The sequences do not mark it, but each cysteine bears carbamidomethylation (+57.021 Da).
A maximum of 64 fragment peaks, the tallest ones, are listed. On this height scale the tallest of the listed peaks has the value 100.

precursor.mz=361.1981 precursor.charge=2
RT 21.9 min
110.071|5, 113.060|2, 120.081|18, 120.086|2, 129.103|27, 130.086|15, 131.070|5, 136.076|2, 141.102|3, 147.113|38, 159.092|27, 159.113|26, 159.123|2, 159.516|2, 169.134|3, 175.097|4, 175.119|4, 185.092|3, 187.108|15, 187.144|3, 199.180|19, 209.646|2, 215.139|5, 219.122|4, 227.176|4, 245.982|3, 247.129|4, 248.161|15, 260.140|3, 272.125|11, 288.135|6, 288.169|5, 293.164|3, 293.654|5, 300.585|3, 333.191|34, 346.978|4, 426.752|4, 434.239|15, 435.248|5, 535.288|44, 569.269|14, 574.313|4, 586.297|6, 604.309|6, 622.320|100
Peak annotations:
ion	m/z
y1 +K	147.113
y2 +W	333.191
y3 +T	434.239
y4 +T	535.288
y5 +S	622.320
b2 +VS	187.108
y1-H2O	129.103
y1-NH3	130.086
y5-H2O	604.309
a2	159.113
int. TW-CO	260.140
int. TW	288.135
imm. W	159.092
Peptide: VSTTWK
Certainty: 0.99
Theoretical neutral mass: 720.3806 Da | Mass error: +1.4 ppm | Explained intensity: 67% | Protein: F-box only protein 5 (FBXO5, Q9UKT4) | Protein's organism: Homo sapiens | Observed mass: 720.382 Da | Stretches of unproven order: none

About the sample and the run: Taxon: Homo sapiens. Proteins were proteolysed with trypsin. The spectra were recorded with HCD fragmentation.